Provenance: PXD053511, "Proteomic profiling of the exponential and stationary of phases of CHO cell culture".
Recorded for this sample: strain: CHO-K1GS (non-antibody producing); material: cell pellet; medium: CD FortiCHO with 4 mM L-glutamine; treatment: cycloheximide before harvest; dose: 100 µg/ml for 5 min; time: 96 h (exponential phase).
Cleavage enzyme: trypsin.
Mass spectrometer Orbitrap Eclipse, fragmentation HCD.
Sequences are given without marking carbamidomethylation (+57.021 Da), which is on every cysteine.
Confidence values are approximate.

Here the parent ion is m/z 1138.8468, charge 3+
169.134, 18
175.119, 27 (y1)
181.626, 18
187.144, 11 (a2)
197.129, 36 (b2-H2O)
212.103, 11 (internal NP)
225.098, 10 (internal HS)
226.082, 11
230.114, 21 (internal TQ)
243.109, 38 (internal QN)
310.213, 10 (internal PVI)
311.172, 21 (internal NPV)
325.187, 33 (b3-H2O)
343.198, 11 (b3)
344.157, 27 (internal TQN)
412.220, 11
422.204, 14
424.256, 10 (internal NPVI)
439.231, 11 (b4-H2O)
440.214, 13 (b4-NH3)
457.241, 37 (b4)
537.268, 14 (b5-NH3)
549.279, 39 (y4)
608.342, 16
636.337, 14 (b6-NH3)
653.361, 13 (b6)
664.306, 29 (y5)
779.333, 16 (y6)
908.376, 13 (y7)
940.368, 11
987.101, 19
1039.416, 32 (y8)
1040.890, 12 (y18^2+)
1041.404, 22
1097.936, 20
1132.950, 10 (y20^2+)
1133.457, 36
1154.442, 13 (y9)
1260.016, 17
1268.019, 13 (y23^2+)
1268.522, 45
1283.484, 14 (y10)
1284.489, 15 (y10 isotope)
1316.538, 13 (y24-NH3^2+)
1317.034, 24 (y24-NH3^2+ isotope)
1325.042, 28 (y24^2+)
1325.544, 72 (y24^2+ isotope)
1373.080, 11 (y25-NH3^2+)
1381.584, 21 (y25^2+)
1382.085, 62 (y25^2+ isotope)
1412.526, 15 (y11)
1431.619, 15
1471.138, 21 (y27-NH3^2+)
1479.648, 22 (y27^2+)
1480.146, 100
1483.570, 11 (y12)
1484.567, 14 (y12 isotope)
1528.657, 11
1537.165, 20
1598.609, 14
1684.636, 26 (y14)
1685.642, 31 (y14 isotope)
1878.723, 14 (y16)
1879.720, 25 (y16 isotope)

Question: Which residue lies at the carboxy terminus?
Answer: Arginine, R.

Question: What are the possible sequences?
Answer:
  ITQNPVINGNVALSDGHSNAEEDMEDDTSWR | firm

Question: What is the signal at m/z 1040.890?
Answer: You are looking at y18^2+ at m/z 1040.890, which corresponds to the last 18 residues (SDGHSNAEEDMEDDTSWR), charge 2+.

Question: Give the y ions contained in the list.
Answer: y1, y4, y5, y6, y7, y8, y9, y10, y11, y12, y14, y16, y18, y20, y23, y24, y25 and y27.

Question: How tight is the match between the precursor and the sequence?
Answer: Calculated m/z 1138.8428 implies an error of +3.5 ppm.

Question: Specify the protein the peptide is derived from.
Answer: Ubiquitin carboxyl-terminal hydrolase 7 (Usp7, A0A8C2MFA7), residues 63 to 93.